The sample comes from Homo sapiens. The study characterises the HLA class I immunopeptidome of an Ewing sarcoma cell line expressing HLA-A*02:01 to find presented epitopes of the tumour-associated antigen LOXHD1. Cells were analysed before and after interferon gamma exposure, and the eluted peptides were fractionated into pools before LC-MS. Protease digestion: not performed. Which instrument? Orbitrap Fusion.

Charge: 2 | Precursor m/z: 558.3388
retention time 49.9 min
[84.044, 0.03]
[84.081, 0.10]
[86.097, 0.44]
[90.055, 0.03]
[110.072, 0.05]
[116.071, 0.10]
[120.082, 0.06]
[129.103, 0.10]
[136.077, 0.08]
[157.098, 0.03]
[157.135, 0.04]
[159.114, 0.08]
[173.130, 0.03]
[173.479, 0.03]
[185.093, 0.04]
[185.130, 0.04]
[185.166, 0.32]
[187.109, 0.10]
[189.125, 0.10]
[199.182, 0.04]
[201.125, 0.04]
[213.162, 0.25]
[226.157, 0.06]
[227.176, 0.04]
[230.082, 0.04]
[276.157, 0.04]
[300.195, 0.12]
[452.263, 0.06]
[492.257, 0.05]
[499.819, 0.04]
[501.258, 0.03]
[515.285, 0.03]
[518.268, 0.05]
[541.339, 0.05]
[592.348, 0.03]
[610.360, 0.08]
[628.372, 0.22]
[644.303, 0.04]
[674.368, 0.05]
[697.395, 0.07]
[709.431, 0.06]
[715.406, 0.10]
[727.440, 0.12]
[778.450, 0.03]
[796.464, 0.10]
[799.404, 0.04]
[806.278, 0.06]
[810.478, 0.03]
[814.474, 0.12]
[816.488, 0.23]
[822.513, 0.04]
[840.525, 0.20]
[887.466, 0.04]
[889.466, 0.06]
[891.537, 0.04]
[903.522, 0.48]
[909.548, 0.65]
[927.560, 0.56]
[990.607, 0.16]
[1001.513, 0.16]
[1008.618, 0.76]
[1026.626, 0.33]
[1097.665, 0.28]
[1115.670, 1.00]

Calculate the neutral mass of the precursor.
The neutral mass is 1114.663 Da, from (m/z − 1.00728) × 2.

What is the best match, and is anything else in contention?
VLSPKTTISVA
ID confidence: very high, 99%

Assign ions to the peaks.
90.055 [y1], 189.125 [y2], 276.157 [y3], 816.488 [y8], 903.522 [y9], 452.263 [y9^2+], 213.162 [b2], 300.195 [b3], 727.440 [b7], 840.525 [b8], 927.560 [b9], 1026.626 [b10], 709.431 [b7-18], 822.513 [b8-18], 909.548 [b9-18], 1008.618 [b10-18], 185.166 [a2], 1115.670 [precursor], 157.098 [int(SP-28)], 159.114 [int(SV-28)], 173.130 [int(LS-28)], 185.093 [int(SP)], 187.109 [int(SV)], 201.125 [int(LS)], 226.157 [int(PK)], 541.339 [int(PKTTI)], 628.372 [int(PKTTIS)], 84.081 [imm K-17], 86.097 [imm L/I]

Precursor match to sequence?
theoretical_mz=558.3372; error=+2.9 ppm.

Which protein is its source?
Protein FAM98A (FAM98A, Q8NCA5), residues 256 to 266.

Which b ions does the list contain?
b2, b3, b7, b8, b9 and b10.

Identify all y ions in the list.
y1, y2, y3, y8 and y9.